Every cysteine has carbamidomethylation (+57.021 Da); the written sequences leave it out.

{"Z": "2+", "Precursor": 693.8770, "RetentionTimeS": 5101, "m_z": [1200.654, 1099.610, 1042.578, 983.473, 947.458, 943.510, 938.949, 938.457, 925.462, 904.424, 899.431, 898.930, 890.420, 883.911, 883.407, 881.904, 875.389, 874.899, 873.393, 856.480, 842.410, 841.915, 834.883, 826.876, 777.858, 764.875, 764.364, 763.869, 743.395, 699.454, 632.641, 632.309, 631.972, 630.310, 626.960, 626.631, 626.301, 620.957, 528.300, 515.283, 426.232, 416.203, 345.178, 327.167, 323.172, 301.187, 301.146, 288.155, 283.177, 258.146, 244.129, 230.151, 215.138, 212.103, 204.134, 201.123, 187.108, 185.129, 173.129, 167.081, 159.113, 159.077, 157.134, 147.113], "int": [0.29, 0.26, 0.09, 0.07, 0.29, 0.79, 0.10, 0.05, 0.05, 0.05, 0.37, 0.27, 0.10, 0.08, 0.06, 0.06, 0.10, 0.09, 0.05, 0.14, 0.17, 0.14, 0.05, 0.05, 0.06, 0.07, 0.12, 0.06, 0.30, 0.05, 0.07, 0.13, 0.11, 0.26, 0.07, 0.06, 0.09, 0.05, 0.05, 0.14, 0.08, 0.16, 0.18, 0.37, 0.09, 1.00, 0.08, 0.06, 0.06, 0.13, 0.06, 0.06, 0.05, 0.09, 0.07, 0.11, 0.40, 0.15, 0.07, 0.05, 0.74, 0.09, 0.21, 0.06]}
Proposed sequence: SVTGVSLLDVDPGK - confident, 99%
PTMs: none; Elemental formula: C60H103N15O22; Cleavages seen: 11 of 13; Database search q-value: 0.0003; Source protein: Formimidoyltransferase-cyclodeaminase (RvY_10515-1, A0A1D1VKS3); Residues: 29-42; Protein's organism: Ramazzottius varieornatus; Neutral mass: 1385.739 Da; Residues whose order the peaks leave open: S1-V2, V10-D11
What each peak is: y1 147.11; internal TG 159.08; a2 159.11; internal VT-28 173.13; b2 187.11; internal VT 201.12; y2 204.13; internal GVS 244.13; internal VTG 258.15; y3-18 283.18; b3 288.16; y3 301.19; b4-18 327.17; b4 345.18; b5-18 426.23; y5 515.28; y6 630.31; y7 743.40; y8 856.48; y9 943.51; y10 1042.58; y11 1099.61; y12 1200.65

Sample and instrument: Organisms in this study: Ramazzottius varieornatus and Hypsibius exemplaris. Enzyme used for proteolysis: trypsin. Fragmentation: HCD; instrument: Orbitrap Exploris 480.